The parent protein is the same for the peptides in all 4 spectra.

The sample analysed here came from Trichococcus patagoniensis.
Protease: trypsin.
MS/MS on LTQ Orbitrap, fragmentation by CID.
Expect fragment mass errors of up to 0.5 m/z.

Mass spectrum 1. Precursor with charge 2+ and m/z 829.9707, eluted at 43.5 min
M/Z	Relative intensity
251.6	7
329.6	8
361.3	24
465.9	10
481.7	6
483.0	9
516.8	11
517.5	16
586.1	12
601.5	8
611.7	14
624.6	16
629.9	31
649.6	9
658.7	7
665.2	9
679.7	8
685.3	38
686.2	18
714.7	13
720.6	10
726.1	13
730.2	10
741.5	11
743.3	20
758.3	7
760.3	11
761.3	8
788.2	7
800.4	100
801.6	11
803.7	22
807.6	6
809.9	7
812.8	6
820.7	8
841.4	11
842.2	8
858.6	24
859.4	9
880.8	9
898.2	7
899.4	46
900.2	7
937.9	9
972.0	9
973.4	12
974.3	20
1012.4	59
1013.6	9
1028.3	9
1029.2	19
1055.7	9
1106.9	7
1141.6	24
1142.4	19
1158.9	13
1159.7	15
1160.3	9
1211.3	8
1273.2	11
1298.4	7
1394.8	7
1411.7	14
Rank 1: SLGQNFLVDPNILTK
Certainty: 0.90
Peak labels: 361.3 (y3); 685.3 (y6); 800.4 (y7); 899.4 (y8); 1012.4 (y9); 1159.7 (y10); 730.2 (y13^2); 760.3 (b7); 974.3 (b9); 1298.4 (b12); 1411.7 (b13); 1141.6 (y10-18); 483.0 (b5-17); 743.3 (b7-17); 841.4 (b8-18); 1394.8 (b13-17); 820.7 (precursor-18^2); 686.2 (y6 13C); 801.6 (y7 13C); 1013.6 (y9 13C); 1142.4 (y10-18 13C)

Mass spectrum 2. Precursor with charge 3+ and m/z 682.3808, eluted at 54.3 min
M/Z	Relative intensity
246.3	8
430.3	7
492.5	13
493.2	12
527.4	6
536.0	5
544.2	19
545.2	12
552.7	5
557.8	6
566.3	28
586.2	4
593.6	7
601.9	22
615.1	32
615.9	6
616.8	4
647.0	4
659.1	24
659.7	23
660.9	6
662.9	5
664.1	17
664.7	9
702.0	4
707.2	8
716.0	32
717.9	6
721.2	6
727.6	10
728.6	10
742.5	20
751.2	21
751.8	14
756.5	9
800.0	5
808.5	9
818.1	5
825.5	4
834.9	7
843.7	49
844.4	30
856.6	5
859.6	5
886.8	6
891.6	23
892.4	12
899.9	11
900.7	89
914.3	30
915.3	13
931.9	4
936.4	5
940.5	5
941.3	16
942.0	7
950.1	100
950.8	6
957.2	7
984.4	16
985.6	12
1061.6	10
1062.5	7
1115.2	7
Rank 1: RGEALSIEQFADLANALVK
Certainty: 0.99
Peak labels: 246.3 (y2); 430.3 (y4); 544.2 (y5); 615.1 (y6); 728.6 (y7); 914.3 (y9); 1061.6 (y10); 984.4 (b9); 492.5 (b9^2); 566.3 (b10^2); 601.9 (b11^2); 659.1 (b12^2); 716.0 (b13^2); 808.5 (b15^2); 843.7 (b16^2); 900.7 (b17^2); 950.1 (b18^2); 825.5 (y8-18); 742.5 (b14-18^2); 891.6 (b17-18^2); 915.3 (y9 13C); 1062.5 (y10 13C)

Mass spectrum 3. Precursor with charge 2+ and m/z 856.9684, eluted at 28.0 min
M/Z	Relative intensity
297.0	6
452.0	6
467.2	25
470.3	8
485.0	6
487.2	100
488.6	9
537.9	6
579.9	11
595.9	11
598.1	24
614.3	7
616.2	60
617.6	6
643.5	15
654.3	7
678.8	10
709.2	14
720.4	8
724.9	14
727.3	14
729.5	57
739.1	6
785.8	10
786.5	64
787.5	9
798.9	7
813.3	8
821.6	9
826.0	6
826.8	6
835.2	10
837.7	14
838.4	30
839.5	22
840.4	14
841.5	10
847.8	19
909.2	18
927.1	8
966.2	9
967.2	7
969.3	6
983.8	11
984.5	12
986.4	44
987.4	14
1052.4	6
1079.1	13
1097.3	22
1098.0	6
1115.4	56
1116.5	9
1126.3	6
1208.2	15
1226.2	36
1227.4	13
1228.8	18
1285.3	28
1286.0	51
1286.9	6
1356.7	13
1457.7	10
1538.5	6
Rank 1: AALTAGLEEAGIEPSKR
Certainty: 0.99
Peak labels: 487.2 (y4); 616.2 (y5); 786.5 (y7); 986.4 (y9); 1115.4 (y10); 643.5 (y12^2); 1356.7 (y13); 678.8 (y13^2); 1457.7 (y14); 785.8 (y15^2); 821.6 (y16^2); 727.3 (b8); 927.1 (b10); 984.5 (b11); 1097.3 (b12); 1226.2 (b13); 1538.5 (b16); 470.3 (y4-17); 969.3 (y9-17); 720.4 (y14-18^2); 467.2 (b6-18); 709.2 (b8-18); 838.4 (b9-18); 909.2 (b10-18); 598.1 (b7 or y5-18); 729.5 (y14^2 or y6); 847.8 (precursor-18^2); 787.5 (y7 13C); 987.4 (y9 13C); 1116.5 (y10 13C); 1227.4 (b13 13C)

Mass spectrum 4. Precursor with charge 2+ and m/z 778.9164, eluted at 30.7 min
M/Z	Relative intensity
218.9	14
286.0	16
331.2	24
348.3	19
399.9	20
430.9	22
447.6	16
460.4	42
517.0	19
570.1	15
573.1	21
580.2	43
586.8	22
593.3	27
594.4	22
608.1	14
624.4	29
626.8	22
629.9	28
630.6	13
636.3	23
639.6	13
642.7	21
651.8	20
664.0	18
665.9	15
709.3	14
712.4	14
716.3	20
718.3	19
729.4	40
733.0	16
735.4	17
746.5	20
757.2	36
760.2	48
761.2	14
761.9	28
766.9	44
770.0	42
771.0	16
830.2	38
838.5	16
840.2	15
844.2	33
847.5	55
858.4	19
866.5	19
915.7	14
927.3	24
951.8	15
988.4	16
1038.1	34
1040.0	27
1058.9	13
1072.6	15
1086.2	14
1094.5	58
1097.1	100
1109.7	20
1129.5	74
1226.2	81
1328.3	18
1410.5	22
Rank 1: AALTAGLEEAGIEPSK
Certainty: 0.99
Peak labels: 331.2 (y3); 573.1 (y5); 629.9 (y6); 830.2 (y8); 1072.6 (y10); 1129.5 (y11); 927.3 (b10); 1410.5 (b15); 580.2 (b7-18); 709.3 (b8-18); 570.1 (a7); 770.0 (precursor-18^2)

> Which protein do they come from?
Ribosomal RNA small subunit methyltransferase A (rsmA, A0A2T5IPB5).

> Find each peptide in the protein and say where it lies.
SLGQNFLVDPNILTK (30-44), AALTAGLEEAGIEPSK (260-275), AALTAGLEEAGIEPSKR (260-276), RGEALSIEQFADLANALVK (276-294).

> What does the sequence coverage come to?
A total of 50 of 299 residues (17%).